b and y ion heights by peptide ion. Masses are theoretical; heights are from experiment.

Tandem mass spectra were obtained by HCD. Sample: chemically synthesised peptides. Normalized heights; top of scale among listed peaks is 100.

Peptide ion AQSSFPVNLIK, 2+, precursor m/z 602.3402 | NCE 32
- 147.113 / 10 <y1>
- 200.103 / 76 <b2>
- 260.197 / 7 <y2>
- 287.135 / 14 <b3>
- 342.226 / 6 <y6(2+)>
- 373.281 / 6 <y3>
- 374.167 / 1 <b4>
- 415.760 / 2 <y7(2+)>
- 487.324 / 18 <y4>
- 521.235 / 1 <b5>
- 586.392 / 4 <y5>
- 683.445 / 95 <y6>
- 830.513 / 26 <y7>
- 917.545 / 27 <y8>
- 944.484 / 3 <b9>
- 1004.578 / 100 <y9>

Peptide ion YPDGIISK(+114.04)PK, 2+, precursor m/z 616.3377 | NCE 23
- 244.166 / 18 <y2>
- 261.123 / 9 <b2>
- 376.150 / 12 <b3>
- 433.172 / 5 <b4>
- 486.303 / 7 <y3>
- 534.806 / 100 <y9(2+)>
- 546.256 / 25 <b5>
- 573.336 / 30 <y4>
- 659.340 / 16 <b6>
- 686.420 / 51 <y5>
- 746.372 / 4 <b7>
- 799.504 / 5 <y6>
- 856.525 / 18 <y7>
- 971.552 / 38 <y8>
- 988.510 / 13 <b8>
- 1068.605 / 8 <y9>
- 1085.563 / 5 <b9>

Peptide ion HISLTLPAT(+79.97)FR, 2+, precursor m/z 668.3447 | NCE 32
- 175.119 / 14 <y1>
- 251.150 / 100 <b2>
- 322.187 / 27 <y2>
- 338.182 / 12 <b3>
- 451.266 / 5 <b4>
- 552.314 / 11 <b5>
- 665.398 / 15 <b6>
- 671.291 / 11 <y5>
- 885.423 / 6 <y7>
- 1085.539 / 27 <y9>
- 1198.623 / 5 <y10>

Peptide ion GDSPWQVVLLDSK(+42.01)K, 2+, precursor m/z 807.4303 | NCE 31
- 147.113 / 7 <y1>
- 173.056 / 4 <b2>
- 260.088 / 5 <b3>
- 317.218 / 14 <y2>
- 357.140 / 5 <b4>
- 404.250 / 35 <y3>
- 519.277 / 45 <y4>
- 543.220 / 8 <b5>
- 629.364 / 3 <y10(2+)>
- 632.361 / 45 <y5>
- 671.278 / 8 <b6>
- 677.890 / 28 <y11(2+)>
- 721.406 / 7 <y12(2+)>
- 745.445 / 66 <y6>
- 770.347 / 12 <b7>
- 844.514 / 100 <y7>
- 869.415 / 5 <b8>
- 943.582 / 78 <y8>
- 982.499 / 2 <b9>
- 1071.641 / 51 <y9>
- 1257.720 / 21 <y10>
- 1354.773 / 8 <y11>